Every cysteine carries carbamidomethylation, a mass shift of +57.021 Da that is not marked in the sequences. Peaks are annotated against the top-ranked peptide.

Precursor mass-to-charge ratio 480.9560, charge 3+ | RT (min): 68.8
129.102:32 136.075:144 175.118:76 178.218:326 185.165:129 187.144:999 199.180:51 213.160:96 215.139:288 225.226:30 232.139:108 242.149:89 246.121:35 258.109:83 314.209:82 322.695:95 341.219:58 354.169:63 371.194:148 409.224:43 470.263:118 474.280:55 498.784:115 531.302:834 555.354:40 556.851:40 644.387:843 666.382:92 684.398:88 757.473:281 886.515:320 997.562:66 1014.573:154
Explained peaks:
mz,ion
175.118,y1
232.139,y2
474.280,y3
531.302,y4
644.387,y5
322.695,y5 2+
757.473,y6
886.515,y7
1014.573,y8
215.139,b2
314.209,b3
555.354,b5
684.398,b6
997.562,y8-NH3
498.784,y8-H2O 2+
666.382,b6-H2O
187.144,a2
185.165,int(IV-CO)
213.160,int(IV)
242.149,int(LQ)
258.109,int(QE)
341.219,int(VLQ)
371.194,int(LQE)
470.263,int(VLQE)
Call: TIVLQEIIGK[GG]GR (confidence 99%)
Formula: C63H113N19O19
Calculated monoisotopic mass: 1439.8460 Da
Cleavages seen: 10 of 11
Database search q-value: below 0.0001
Protein: Activin receptor type-1B (ACVR1B, P36896)
Measured neutral mass: 1439.846 Da

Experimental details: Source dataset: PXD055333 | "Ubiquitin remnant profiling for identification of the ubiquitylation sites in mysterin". Taxon: Homo sapiens. Experimental condition: strain: HEK293T; material: cells; genotype: mysterin wild type overexpression; extract: K-ε-GG ubiquitin remnant peptide enrichment. The proteins were cleaved with trypsin. Spectra were acquired by HCD fragmentation; the instrument was Orbitrap Fusion Lumos.